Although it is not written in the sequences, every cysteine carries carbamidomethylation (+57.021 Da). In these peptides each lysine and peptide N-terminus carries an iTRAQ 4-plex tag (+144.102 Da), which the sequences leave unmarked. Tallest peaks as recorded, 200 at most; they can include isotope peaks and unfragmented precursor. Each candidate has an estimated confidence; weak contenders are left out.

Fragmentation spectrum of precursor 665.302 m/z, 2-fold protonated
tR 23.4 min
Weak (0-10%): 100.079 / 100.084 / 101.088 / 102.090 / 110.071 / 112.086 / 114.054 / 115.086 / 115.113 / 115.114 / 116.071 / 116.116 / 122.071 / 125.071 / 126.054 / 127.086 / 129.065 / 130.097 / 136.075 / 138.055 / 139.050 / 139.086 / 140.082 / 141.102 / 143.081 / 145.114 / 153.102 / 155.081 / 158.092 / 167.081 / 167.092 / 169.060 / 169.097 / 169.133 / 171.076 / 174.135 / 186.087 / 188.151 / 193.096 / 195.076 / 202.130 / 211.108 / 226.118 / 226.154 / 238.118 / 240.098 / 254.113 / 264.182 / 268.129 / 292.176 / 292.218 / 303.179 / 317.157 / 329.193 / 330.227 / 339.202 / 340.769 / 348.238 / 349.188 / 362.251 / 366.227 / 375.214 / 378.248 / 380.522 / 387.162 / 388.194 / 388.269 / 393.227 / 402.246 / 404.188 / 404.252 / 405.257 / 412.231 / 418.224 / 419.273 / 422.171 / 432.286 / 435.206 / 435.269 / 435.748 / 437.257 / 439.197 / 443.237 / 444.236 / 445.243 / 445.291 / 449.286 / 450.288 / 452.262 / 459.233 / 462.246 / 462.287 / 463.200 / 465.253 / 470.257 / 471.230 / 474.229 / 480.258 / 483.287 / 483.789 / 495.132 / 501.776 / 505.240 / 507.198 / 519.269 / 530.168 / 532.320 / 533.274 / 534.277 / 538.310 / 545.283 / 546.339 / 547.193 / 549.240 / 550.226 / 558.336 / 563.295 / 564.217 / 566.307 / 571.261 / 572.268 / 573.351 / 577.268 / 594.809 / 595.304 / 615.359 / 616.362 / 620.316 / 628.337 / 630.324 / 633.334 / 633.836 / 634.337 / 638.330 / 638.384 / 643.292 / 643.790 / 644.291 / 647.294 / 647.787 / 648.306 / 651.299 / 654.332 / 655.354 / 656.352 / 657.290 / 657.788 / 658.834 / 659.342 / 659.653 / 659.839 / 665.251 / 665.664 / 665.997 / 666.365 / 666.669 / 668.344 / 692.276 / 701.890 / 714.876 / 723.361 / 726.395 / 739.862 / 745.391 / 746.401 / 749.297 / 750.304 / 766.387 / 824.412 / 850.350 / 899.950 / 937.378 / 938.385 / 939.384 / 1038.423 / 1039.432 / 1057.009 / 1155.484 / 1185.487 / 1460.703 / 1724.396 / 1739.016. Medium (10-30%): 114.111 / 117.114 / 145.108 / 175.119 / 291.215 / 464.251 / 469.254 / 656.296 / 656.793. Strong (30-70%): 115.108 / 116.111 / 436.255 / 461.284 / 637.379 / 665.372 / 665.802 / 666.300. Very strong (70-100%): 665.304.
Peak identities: y(1) = 175.12, y(3) = 404.19, y(4) = 564.22, y(5) = 692.28, y(6) = 749.30, y(7) = 850.35, y(8) = 937.38, y(9) = 1038.42, b(1) = 292.18, b(2) = 393.23, b(3) = 480.26, b(5) = 638.33, b(6) = 766.39, b(9) = 1155.48, y(1)-NH3 = 158.09, y(3)-NH3 = 387.16, y(4)-NH3 = 547.19, b(2)-H2O = 375.21, b(3)-H2O = 462.25, b(4)-H2O = 563.30, b(5)-H2O = 620.32, a(1) = 264.18, a(3) = 452.26, prec-H2O++ = 656.30, prec++ = 665.30, immonium R-NH3 = 112.09, intact tag = 145.11, reporter ion = 114.11, reporter ion = 115.11, reporter ion = 115.11, reporter ion = 115.11, reporter ion = 116.11, reporter ion = 116.12, reporter ion = 117.11, prec-H2O++ isotope = 656.79, prec-H2O++ 2nd isotope = 657.29, prec-H2O++ 3rd isotope = 657.79, prec++ isotope = 665.80, prec++ 2nd isotope = 666.30, y(6) isotope = 750.30, y(8) isotope = 938.39, y(8) 2nd isotope = 939.38, y(9) isotope = 1039.43
Proposed peptides: {"FTSTGQCNDR": "confident"}
Chemical formula: C50[13C]3H84N17[15N]O20S | Theoretical neutral mass: 1328.5901 Da | Protein's organism: Homo sapiens | Neutral mass: 1328.589 Da | Order taken from the database: N8-D9

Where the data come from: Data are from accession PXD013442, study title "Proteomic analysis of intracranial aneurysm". Sample: Homo sapiens. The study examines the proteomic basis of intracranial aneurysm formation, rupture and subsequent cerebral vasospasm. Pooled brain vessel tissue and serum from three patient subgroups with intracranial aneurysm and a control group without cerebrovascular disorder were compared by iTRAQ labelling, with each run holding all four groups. The enzyme used for digestion was trypsin. Setup: LTQ Orbitrap, HCD.